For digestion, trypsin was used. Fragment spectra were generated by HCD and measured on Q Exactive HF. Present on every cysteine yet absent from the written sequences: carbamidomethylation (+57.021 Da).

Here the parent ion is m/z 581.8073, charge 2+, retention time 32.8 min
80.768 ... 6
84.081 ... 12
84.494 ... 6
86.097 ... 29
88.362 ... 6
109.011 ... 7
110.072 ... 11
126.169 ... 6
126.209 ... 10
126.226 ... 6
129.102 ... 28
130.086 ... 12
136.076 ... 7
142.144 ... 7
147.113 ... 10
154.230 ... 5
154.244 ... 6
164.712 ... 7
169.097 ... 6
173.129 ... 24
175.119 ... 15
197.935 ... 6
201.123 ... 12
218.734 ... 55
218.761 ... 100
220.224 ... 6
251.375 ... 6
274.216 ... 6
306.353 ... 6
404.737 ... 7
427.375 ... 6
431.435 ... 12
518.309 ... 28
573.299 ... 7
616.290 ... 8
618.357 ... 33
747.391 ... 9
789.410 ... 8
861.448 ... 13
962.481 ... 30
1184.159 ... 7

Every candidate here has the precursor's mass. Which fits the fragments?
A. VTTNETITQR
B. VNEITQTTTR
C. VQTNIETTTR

A

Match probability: 0.99
Peak identities: 86.097 is L/I immonium, 173.129 is a2+, 175.119 is y1+, 201.123 is b2+, 573.299 is p-NH3++, 618.357 is y5+, 747.391 is y6+, 861.448 is y7+, 962.481 is y8+